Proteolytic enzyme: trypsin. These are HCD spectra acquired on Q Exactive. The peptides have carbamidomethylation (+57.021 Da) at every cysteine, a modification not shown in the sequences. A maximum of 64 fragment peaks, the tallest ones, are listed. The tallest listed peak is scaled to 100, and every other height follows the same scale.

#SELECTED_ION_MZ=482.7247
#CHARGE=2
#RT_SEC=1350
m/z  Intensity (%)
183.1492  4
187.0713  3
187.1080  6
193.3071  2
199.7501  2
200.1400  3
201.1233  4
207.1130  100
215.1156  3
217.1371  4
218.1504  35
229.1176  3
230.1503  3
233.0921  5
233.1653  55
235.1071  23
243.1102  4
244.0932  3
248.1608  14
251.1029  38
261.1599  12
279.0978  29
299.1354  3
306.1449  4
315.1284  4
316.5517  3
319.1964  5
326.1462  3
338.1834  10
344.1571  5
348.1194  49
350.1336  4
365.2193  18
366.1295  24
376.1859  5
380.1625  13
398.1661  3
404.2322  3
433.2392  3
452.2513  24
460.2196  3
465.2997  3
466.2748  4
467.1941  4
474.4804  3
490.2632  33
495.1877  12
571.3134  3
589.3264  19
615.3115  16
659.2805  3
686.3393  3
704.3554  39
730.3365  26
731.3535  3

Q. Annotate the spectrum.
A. y2-H2O 200.14 | y2-NH3 201.12 | a2 207.11 | y2 218.15 | b2 235.11 | internal-SFA 306.14 | internal-DYS-H2O 348.12 | b3 350.13 | y3 365.22 | internal-DYS 366.13 | y4 452.25 | b4-H2O 495.19 | y5 615.31 | y6 730.34

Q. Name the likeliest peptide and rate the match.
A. AYDYSFAK
Probability correct: 0.98

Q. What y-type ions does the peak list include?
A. y2, y3, y4, y5 and y6.